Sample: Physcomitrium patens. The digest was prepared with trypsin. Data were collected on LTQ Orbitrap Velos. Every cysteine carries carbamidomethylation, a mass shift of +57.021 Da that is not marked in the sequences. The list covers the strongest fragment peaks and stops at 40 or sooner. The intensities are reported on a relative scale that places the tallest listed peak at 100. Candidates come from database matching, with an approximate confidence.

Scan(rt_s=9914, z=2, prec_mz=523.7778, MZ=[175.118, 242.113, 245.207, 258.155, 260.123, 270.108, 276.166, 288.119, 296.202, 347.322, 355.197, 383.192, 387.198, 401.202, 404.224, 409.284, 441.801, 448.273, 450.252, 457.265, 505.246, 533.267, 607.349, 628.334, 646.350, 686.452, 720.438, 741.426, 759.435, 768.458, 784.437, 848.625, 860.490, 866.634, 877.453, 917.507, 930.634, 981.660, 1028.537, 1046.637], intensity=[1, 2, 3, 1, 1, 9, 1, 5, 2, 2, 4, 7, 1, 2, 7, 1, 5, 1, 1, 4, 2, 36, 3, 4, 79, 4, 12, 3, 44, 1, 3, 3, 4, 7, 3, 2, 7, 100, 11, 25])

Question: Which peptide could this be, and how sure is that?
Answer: [+42.0106]-SGTLLEQTR (almost certain, 99%)

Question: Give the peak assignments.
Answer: y1 at 175.118; y2-H2O at 258.155; a3 at 260.123; b3-H2O at 270.108; y2 at 276.166; b3 at 288.119; b4-H2O at 383.192; y3-NH3 at 387.198; b4 at 401.202; y3 at 404.224; y8-H2O²⁺ at 450.252; internal TLLE at 457.265; y4 at 533.267; y5-H2O at 628.334; y5 at 646.350; y6-H2O at 741.426; y6 at 759.435; y7 at 860.490; y8 at 917.507